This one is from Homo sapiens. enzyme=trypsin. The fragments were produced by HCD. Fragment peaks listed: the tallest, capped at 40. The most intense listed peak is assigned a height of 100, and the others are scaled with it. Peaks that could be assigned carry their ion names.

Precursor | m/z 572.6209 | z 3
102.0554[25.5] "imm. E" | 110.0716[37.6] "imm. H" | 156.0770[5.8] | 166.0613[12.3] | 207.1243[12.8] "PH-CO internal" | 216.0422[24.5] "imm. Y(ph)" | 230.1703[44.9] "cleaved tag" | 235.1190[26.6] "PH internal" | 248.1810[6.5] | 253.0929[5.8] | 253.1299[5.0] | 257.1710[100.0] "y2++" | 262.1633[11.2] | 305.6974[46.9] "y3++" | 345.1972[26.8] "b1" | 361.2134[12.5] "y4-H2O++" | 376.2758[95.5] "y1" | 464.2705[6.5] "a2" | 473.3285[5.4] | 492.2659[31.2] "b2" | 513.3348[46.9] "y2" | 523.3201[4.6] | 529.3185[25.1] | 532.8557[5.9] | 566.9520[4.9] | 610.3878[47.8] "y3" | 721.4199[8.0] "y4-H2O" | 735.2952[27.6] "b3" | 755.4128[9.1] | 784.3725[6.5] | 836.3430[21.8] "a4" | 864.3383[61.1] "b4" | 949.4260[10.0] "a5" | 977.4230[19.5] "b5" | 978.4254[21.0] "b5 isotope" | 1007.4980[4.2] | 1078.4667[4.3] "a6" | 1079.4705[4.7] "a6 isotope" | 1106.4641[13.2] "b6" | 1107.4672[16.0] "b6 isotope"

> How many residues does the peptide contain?
A total of 9 residues.

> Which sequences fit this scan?
#1 [TMT6plex]-DFY[Phospho]ELEPHK[TMT6plex] (prob. 0.99)

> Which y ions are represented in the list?
y1, y2 and y3.

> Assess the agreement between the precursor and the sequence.
The computed m/z is 572.6197; the error is therefore +2.1 ppm.